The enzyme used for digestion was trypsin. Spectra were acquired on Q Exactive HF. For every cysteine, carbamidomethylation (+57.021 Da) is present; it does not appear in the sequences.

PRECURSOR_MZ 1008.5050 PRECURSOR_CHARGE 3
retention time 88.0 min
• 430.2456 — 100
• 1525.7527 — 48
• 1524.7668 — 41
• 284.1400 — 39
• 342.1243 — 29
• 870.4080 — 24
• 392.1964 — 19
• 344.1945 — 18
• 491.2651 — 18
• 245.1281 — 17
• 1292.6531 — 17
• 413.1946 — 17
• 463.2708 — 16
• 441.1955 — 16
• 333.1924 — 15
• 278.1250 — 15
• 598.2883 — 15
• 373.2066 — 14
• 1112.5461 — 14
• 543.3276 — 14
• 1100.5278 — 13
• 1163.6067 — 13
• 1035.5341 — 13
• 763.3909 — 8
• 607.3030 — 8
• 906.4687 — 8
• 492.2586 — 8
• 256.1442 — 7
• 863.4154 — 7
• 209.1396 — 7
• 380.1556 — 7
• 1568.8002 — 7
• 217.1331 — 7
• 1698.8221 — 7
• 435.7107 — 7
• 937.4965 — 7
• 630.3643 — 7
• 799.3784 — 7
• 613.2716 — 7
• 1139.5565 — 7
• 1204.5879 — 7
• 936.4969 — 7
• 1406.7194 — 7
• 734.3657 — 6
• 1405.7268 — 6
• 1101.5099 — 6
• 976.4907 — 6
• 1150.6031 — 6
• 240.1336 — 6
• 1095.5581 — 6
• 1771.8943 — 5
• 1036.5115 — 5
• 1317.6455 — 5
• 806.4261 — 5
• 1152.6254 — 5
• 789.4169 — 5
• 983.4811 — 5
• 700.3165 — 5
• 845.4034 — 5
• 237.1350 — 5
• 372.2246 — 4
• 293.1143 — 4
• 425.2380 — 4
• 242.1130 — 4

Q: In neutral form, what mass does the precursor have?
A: 3022.493 Da, the result of (m/z minus 1.00728) times 3.

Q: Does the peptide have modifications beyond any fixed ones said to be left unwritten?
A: Yes, modified as follows: oxidation on M1.

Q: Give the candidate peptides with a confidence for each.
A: M[+15.9949]GHVTASVALETLEYLEKEAEYLPWK
Estimated probability: 0.99

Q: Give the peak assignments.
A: y2 333.1924, y3 430.2456, y4 543.3276, y7 906.4687, y8 1035.5341, y9 1163.6067, y10 1292.6531, y11 1405.7268, y12 1568.8002, b3 342.1243, b4 441.1955, b6 613.2716, b7 700.3165, b8 799.3784, b9 870.4080, b9++ 435.7107, b10 983.4811, b10++ 492.2586, b11 1112.5461, b12++ 607.3030, b3-CH4SO 278.1250, b12-H2O++ 598.2883, a4 413.1946, int. HV-CO 209.1396, int. HV 237.1350, int. PW-CO 256.1442, int. PW 284.1400, int. EY 293.1143, y11 isotope 1406.7194

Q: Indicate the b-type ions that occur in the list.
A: b3, b4, b6, b7, b8, b9, b10, b11 and b12.

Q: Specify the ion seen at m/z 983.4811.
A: mz=983.4811; ion=b10; description=the first 10 residues (MGHVTASVAL), charge 1+